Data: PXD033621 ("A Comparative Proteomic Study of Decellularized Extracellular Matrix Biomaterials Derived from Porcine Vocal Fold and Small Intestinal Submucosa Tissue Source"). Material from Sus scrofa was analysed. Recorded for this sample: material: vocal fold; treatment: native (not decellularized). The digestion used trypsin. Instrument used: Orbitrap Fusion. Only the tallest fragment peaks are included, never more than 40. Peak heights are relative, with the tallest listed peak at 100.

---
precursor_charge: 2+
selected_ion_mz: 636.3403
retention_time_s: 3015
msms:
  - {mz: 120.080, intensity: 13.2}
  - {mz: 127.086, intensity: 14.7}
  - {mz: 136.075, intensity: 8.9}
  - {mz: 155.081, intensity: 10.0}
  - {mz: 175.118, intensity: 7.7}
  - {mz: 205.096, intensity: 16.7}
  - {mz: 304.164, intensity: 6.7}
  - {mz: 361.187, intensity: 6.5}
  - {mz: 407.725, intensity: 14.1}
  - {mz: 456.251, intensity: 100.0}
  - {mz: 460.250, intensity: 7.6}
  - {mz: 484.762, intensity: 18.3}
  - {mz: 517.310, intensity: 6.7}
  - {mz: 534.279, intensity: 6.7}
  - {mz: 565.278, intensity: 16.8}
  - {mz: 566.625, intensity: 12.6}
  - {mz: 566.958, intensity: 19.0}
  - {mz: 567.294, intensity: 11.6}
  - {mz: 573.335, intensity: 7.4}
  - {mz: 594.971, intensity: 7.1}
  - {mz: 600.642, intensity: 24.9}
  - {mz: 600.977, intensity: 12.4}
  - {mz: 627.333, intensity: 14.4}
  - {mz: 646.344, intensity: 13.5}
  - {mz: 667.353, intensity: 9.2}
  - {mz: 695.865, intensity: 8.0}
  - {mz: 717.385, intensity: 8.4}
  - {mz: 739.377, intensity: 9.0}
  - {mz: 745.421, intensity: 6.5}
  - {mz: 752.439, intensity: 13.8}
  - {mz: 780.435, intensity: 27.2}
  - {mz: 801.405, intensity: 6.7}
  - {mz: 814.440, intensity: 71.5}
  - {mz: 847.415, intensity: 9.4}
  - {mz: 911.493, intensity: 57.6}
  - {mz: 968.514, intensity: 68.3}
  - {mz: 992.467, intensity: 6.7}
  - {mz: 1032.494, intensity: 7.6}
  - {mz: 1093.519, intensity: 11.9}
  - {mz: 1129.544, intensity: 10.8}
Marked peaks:
- 456.251: y8++
- 814.440: y7+
- 968.514: y9+
- 911.493: y8+
- 484.762: y9++
- 205.096: b2+
- 127.086: int. GP-CO
- 627.333: parent-H2O++
- 407.725: y7++
- 646.344: y5+
- 120.080: Imm-F
- 155.081: int. GP
- 717.385: y6+
- 175.118: y1+
- 517.310: y4+
- 304.164: b3+
- 361.187: b4+
Possible identities: {"FGVGPPAETIQR": 0.99}
Elemental formula: C57H90N16O17 | Precursor error: -0.7 ppm | Share of listed intensity explained: 63%